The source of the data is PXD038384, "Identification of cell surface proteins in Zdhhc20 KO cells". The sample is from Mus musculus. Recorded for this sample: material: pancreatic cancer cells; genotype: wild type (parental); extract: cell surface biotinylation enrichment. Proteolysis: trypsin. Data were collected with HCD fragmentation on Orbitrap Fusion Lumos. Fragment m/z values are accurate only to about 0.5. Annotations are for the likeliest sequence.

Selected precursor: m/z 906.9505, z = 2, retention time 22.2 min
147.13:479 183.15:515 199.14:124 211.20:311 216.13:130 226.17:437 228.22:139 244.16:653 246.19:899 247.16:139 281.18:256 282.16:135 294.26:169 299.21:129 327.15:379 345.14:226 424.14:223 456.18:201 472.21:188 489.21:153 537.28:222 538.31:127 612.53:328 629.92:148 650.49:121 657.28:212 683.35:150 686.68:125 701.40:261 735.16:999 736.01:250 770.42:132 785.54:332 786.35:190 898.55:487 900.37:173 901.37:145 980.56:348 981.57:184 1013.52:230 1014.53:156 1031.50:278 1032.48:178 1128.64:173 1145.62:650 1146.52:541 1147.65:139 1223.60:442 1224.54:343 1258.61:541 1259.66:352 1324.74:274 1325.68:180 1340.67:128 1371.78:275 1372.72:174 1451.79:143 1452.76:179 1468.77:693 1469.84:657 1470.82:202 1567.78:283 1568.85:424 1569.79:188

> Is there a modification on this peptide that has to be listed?
No, none.

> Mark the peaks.
y_1 +K (147.13), y_2 +V (246.19), y_4 +QD (489.21), y_6 +PD (701.40), y_9 +CAR (1031.50), y_10 +N (1145.62), y_11 +L (1258.61), y_11++ (629.92), y_12 +L (1371.78), y_12++ (686.68), y_13 +P (1468.77), y_13++ (735.16), y_14 +T (1569.79), y_14++ (785.54), b_2 +EN (244.16), b_3 +T (345.14), b_12 (1324.74), b_13 +Q (1452.76), b_14 +D (1567.78), y_2-H2O (228.22), y_4-NH3 (472.21), y_6-H2O (683.35), y_9-H2O (1013.52), y_10-NH3 (1128.64), y_13-NH3 (1451.79), b_2-H2O (226.17), b_3-H2O (327.15), b_4-H2O (424.14), b_5-H2O (537.28), b_6-H2O (650.49), a_2 (216.13), y_9 M+1 (1032.48), y_10 M+1 (1146.52), y_11 M+1 (1259.66), b_12 M+1 (1325.68), y_12 M+1 (1372.72), y_13 M+1 (1469.84)

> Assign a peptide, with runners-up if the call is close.
1. ENTPLLNCARPDQDVK [very high, 99%]

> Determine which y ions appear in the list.
y1, y2, y4, y6, y9, y10, y11, y12, y13 and y14.

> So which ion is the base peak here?
m/z 735.16 is assigned as y_13++, that is, the last 13 residues (PLLNCARPDQDVK), charge 2+.

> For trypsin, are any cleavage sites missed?
No missed sites.